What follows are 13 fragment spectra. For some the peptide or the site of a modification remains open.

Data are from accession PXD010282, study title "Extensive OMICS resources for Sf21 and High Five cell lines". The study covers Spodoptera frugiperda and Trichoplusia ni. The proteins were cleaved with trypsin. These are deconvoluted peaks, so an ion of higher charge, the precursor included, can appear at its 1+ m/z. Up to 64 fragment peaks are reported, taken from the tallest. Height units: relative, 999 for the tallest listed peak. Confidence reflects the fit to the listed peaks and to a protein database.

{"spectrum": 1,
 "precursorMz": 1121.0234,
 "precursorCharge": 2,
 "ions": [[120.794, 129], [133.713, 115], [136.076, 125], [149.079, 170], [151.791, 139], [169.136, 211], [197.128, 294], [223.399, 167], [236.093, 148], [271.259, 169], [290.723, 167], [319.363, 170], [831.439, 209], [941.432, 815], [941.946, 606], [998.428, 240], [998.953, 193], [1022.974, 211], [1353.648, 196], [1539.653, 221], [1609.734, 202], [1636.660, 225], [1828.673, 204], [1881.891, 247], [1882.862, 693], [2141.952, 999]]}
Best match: VPYPSDTQSAQVDAQWAEVK + a sodium ion in place of a proton (+21.982 Da) (site open) (prob. 40%); alternatively another sequence or form (prob. 60%)
Assigned peaks:
m/z 2141.952: y19
m/z 941.432: y17 2+
m/z 197.128: b2
m/z 1881.891: y17
m/z 169.136: a2
m/z 1022.974: y18 2+
m/z 831.439: y7
m/z 1609.734: b15
m/z 1353.648: y12
m/z 136.076: imm. Y

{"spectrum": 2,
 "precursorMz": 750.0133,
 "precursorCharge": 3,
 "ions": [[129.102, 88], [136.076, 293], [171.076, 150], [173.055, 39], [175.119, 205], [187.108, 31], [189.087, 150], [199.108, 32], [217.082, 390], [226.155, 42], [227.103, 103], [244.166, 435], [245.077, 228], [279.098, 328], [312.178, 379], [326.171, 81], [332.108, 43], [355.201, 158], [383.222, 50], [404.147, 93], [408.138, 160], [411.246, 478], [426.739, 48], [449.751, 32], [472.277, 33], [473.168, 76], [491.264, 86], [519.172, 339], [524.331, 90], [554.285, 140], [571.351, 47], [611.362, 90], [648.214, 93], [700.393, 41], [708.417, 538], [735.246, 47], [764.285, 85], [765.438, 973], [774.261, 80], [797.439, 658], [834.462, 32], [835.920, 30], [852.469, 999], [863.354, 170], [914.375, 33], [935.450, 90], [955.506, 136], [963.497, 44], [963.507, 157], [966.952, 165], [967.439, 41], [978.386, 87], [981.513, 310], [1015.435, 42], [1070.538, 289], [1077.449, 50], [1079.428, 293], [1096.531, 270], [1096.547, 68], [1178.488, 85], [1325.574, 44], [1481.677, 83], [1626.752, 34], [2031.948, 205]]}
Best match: TDVDM(ox)DRTEVN(deam)GTPEVVEPK (prob. 99%)
PTMs: oxidation on M5 and deamidation on N11
Molecular formula: C92H150N24O39S
Monoisotopic mass: 2247.0213 Da
Protein: Uncharacterized protein LOC113505176 (LOC113505176, A0A7E5WTE2)
Taxon: Trichoplusia ni
Stretches of unproven order: T1-D2, D4-M5, D6-E9, P19-K20
Assigned peaks:
m/z 797.439: y7
m/z 244.166: y2
m/z 217.082: b2
m/z 1079.428: b9
m/z 1070.538: y10
m/z 2031.948: y18
m/z 966.952: y17 2+
m/z 355.201: y3-H2O
m/z 189.087: a2
m/z 554.285: internal-PEVVE
m/z 955.506: y9
m/z 129.102: y1-H2O
m/z 1178.488: b10
m/z 326.171: internal-PEV
m/z 571.351: y5
m/z 1015.435: b9-CH4SO
m/z 226.155: y2-H2O
m/z 700.393: y6
m/z 472.277: y4
m/z 449.751: y8 2+
m/z 187.108: y3 2+
m/z 835.920: y15 2+

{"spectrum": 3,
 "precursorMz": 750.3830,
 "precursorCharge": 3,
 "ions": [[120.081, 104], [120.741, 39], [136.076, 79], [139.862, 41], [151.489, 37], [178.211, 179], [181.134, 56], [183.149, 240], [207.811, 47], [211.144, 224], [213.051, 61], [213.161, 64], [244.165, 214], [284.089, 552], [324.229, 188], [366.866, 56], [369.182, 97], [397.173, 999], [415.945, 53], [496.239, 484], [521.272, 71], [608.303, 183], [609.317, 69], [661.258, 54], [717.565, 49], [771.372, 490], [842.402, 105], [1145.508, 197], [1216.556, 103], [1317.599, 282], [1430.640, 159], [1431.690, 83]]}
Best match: DN(-nh3)ALVLPILTADSTAYSYNPK (prob. 70%); alternatively another sequence or form (prob. 30%)
Assigned peaks:
m/z 397.173: b4
m/z 284.089: b3
m/z 771.372: y6
m/z 496.239: b5
m/z 1317.599: y12
m/z 183.149: internal-LP-CO
m/z 211.144: internal-LP
m/z 244.165: y2
m/z 1145.508: y10
m/z 324.229: internal-LPI
m/z 608.303: y5
m/z 842.402: y7
m/z 1216.556: y11
m/z 136.076: imm. Y
m/z 521.272: y4
m/z 609.317: b6
m/z 213.161: internal-LV
m/z 213.051: b2

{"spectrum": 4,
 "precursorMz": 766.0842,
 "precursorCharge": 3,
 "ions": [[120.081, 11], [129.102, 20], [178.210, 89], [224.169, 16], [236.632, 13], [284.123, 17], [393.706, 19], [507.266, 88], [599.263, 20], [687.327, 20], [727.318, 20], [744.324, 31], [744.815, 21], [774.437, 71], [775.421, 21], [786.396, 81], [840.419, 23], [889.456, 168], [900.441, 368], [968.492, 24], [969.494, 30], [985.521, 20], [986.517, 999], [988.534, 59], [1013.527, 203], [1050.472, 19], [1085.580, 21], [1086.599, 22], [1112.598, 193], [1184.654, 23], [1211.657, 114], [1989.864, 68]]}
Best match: KVEESNVNIVVVPN(deam)GSIEQLK (prob. 80%); alternatively another sequence or form (prob. 20%)
Assigned peaks:
m/z 986.517: y9
m/z 900.441: b8
m/z 1013.527: b9
m/z 1112.598: b10
m/z 889.456: y8
m/z 1211.657: b11
m/z 507.266: b9 2+
m/z 786.396: b7
m/z 774.437: y7
m/z 969.494: y9-NH3
m/z 968.492: y9-H2O
m/z 1184.654: y11
m/z 1085.580: y10
m/z 599.263: internal-PN(deam)GSIE
m/z 129.102: y1-H2O
m/z 687.327: b6
m/z 393.706: b7 2+

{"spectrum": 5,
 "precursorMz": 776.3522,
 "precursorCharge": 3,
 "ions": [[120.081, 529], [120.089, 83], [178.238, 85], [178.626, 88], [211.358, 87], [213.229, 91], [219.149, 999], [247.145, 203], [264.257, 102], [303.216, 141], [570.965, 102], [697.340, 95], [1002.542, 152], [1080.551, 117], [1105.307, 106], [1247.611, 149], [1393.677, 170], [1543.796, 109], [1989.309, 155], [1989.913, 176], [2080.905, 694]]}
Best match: FVAENDEEFEDSQGNVVN(deam)RK (prob. 55%); alternatively FVAENDEEFEDSQGN(deam)VVNRK (prob. 5%); alternatively another sequence or form (prob. 40%)
The site of the modification is ambiguous.
Assigned peaks (best match):
m/z 219.149: a2
m/z 2080.905: y18
m/z 120.081: imm. F
m/z 247.145: b2
m/z 1393.677: y12
m/z 1002.542: y9
m/z 303.216: y2
m/z 697.340: y12 2+

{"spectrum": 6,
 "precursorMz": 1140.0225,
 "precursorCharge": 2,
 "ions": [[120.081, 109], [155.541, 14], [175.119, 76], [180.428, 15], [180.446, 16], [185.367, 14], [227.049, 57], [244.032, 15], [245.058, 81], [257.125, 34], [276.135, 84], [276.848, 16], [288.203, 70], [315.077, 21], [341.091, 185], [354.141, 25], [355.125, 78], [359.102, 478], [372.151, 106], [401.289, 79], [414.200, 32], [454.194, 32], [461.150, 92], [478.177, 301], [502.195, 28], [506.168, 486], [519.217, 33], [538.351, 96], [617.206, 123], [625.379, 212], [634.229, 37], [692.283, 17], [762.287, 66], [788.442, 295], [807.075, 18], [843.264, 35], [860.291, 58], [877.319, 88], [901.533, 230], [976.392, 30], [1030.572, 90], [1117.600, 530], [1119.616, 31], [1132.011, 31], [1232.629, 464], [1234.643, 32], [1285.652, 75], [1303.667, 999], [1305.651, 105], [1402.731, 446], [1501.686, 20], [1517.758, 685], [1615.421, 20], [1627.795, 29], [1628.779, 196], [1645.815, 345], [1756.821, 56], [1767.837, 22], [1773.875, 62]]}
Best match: C(pyrocam)TNFQQDVADSEIYSHLLR (prob. 75%); alternatively another sequence or form (prob. 25%)
Assigned peaks:
m/z 1303.667: y11
m/z 1517.758: y13
m/z 1117.600: y9
m/z 506.168: b4
m/z 359.102: b3
m/z 1232.629: y10
m/z 1402.731: y12
m/z 1645.815: y14
m/z 478.177: a4
m/z 788.442: y6
m/z 901.533: y7
m/z 625.379: y5
m/z 1628.779: y14-NH3
m/z 341.091: b3-H2O
m/z 617.206: b5-NH3
m/z 120.081: imm. F
m/z 372.151: internal-QQD
m/z 538.351: y4
m/z 1030.572: y8
m/z 877.319: b7
m/z 276.135: internal-FQ
m/z 245.058: b2
m/z 401.289: y3
m/z 175.119: y1
m/z 1285.652: y11-H2O
m/z 288.203: y2
m/z 762.287: b6
m/z 1773.875: y15
m/z 860.291: b7-NH3
m/z 227.049: b2-H2O
m/z 634.229: b5
m/z 257.125: internal-QQ
m/z 519.217: internal-FQQD
m/z 414.200: internal-QDVA
m/z 976.392: b8
m/z 1627.795: y14-H2O

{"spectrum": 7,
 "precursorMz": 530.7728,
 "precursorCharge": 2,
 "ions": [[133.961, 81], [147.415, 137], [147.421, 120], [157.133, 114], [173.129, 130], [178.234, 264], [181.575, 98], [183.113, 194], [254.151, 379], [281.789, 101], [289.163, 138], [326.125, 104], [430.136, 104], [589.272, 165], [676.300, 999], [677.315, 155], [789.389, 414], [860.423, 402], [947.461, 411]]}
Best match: LSALSNAN(deam)NR (prob. 75%); alternatively LSALSN(deam)ANNR (prob. 20%)
The site of the modification is ambiguous.
Protein: Cell growth-regulating nucleolar protein (LOC113495297, A0A7E5VN62)
Taxon: Trichoplusia ni
Assigned peaks (best match):
m/z 676.300: y6
m/z 789.389: y7
m/z 947.461: y9
m/z 860.423: y8
m/z 254.151: b3-H2O
m/z 183.113: b2-H2O
m/z 589.272: y5
m/z 289.163: y2
m/z 173.129: a2

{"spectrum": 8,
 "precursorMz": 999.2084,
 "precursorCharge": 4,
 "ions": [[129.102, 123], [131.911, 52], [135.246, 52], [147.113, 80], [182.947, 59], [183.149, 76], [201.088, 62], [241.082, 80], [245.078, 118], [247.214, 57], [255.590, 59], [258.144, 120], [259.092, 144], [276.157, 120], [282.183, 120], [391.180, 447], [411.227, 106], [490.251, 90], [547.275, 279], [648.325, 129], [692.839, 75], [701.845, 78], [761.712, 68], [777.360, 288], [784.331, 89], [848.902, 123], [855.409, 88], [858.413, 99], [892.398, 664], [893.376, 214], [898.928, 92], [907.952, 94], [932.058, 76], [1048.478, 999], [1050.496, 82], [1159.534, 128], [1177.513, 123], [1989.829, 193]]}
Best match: FKAPESAAAGNDATAAGTTVAPIAEEEDEEGVDETGVDEK as its M+2 isotope (prob. 90%)
PTMs: none
Molecular formula: C166H259N43O71
Monoisotopic mass: 3990.7978 Da
Protein: Nascent polypeptide-associated complex subunit alpha (LOC113504156, A0A7E5WMY8)
Taxon: Trichoplusia ni
Stretches of unproven order: F1-D12, A13-A15, A16-E29, G31-V32
Assigned peaks:
m/z 1048.478: y10
m/z 892.398: y8
m/z 391.180: y3
m/z 777.360: y7
m/z 547.275: y5
m/z 259.092: internal-EE
m/z 648.325: y6
m/z 1159.534: b12
m/z 1177.513: y11
m/z 129.102: y1-H2O
m/z 276.157: y2
m/z 282.183: internal-API
m/z 258.144: y2-H2O
m/z 245.078: internal-ED
m/z 411.227: internal-PIAE
m/z 858.413: b19-NH3 2+
m/z 490.251: y4
m/z 241.082: internal-EE-H2O
m/z 147.113: y1
m/z 701.845: b15 2+
m/z 692.839: b15-H2O 2+
m/z 201.088: internal-AE

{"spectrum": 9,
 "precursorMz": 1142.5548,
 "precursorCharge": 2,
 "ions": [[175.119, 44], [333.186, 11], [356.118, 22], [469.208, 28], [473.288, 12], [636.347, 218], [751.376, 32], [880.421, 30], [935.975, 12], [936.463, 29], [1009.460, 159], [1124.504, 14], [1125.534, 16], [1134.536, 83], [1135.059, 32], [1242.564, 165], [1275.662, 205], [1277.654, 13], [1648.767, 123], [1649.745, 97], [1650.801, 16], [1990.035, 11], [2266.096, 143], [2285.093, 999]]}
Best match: AVNEALNSLLIDEEDYQGLR with a sodium ion in place of a proton (+21.982 Da); the site is not settled (prob. 40%); alternatively another sequence or form (prob. 60%)
Assigned peaks:
m/z 636.347: y5
m/z 1275.662: b12
m/z 1009.460: y8
m/z 1648.767: b15
m/z 175.119: y1
m/z 751.376: y6
m/z 880.421: y7
m/z 1124.504: y9
m/z 473.288: y4

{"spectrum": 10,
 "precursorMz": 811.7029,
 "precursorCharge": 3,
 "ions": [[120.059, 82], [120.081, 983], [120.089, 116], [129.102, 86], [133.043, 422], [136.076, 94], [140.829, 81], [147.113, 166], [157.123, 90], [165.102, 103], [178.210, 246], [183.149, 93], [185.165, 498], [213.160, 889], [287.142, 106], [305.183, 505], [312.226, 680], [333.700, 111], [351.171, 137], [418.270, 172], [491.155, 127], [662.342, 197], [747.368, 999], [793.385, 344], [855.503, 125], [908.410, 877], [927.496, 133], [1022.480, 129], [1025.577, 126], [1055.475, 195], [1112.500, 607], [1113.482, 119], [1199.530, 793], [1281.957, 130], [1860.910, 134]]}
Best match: VLVIN(deam)GEGGSFC(cam)SGFDMDEIGTK (prob. 90%)
PTMs: deamidation on N5 and carbamidomethylation on C12
Molecular formula: C104H161N25O38S2
Monoisotopic mass: 2432.0876 Da
Protein: Uncharacterized protein LOC113494172 (LOC113494172, A0A7E5VJ06)
Taxon: Trichoplusia ni
Stretches of unproven order: V1-L2, I4-S10, F11-C12, D18-E19, G21-T22
Assigned peaks:
m/z 120.081: imm. F
m/z 213.160: b2
m/z 908.410: y8
m/z 1199.530: y11
m/z 312.226: b3
m/z 1112.500: y10
m/z 305.183: y3
m/z 185.165: a2
m/z 133.043: imm. C(cam)
m/z 793.385: y7
m/z 662.342: y6
m/z 1055.475: y9
m/z 418.270: y4
m/z 147.113: y1
m/z 927.496: b10
m/z 129.102: y1-H2O

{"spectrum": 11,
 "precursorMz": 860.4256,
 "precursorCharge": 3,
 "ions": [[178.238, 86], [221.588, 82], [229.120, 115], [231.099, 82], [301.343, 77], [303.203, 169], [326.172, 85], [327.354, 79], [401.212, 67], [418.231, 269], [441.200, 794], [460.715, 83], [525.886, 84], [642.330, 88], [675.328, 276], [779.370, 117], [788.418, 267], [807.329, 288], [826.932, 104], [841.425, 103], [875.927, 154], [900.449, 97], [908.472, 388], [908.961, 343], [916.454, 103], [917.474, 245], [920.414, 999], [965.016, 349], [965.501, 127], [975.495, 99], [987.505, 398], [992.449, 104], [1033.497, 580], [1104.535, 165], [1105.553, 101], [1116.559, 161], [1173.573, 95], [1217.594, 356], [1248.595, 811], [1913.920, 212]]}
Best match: QDRYDELLASGITEAQLEQN(deam)GVK as its M+1 isotope (prob. 85%); alternatively another sequence or form (prob. 15%)
PTMs: deamidation on N20
Molecular formula: C109H176N30O42
Monoisotopic mass: 2577.2558 Da
Protein: von Willebrand factor A domain-containing protein 8 (LOC113501696, A0A7E5WDE9)
Taxon: Trichoplusia ni
Stretches of unproven order: Q1-E6, S10-G11, A15-Q16, E18-Q19, G21-K23
Assigned peaks:
m/z 920.414: b7
m/z 1248.595: b11
m/z 1033.497: b8
m/z 987.505: y9
m/z 1217.594: y11
m/z 807.329: b6
m/z 675.328: y6
m/z 418.231: y4
m/z 788.418: y7
m/z 303.203: y3
m/z 1104.535: b9
m/z 1116.559: y10
m/z 460.715: b7 2+
m/z 231.099: internal-TE

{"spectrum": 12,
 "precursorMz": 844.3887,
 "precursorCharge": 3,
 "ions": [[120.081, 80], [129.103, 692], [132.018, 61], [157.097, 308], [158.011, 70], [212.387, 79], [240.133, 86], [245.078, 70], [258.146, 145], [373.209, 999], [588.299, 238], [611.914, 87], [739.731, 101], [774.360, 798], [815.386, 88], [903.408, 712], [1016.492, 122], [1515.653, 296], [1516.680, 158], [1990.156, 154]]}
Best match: (carb)-ITFNVNHTVDSDELEGESQPEK (prob. 40%); alternatively another sequence or form (prob. 60%)
Assigned peaks:
m/z 373.209: y3
m/z 774.360: y7
m/z 903.408: y8
m/z 129.103: a1
m/z 157.097: b1
m/z 588.299: y5
m/z 258.146: b2
m/z 1016.492: y9
m/z 240.133: b2-H2O
m/z 120.081: imm. F
m/z 245.078: internal-DE

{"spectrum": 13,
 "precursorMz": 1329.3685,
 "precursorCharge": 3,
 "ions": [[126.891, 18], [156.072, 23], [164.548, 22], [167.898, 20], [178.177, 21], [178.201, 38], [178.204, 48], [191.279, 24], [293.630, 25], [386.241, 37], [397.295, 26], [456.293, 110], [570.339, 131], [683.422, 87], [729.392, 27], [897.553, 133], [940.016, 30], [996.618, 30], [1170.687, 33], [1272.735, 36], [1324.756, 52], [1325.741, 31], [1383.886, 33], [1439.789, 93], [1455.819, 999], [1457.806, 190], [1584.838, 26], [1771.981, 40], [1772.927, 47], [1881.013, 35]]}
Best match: AATGIVDTKPSALVN(deam)GLTSTSTQTSQPSTSSVTLLNPALR (prob. 85%); alternatively another sequence or form (prob. 15%)
PTMs: deamidation on N15
Molecular formula: C169H289N47O63
Monoisotopic mass: 3985.0855 Da
Protein: DNA replication factor Cdt1 (LOC113501262, A0A7E5WBR5)
Taxon: Trichoplusia ni
Stretches of unproven order: A1-V14, G16-Q23, T24-Q26, P27-T29, T33-L34, P37-R40
Assigned peaks:
m/z 1455.819: y14
m/z 897.553: y8
m/z 570.339: y5
m/z 456.293: y4
m/z 1439.789: b15
m/z 683.422: y6
m/z 1324.756: b14
m/z 1771.981: y17
m/z 1881.013: b20-H2O
m/z 1170.687: y11
m/z 996.618: y9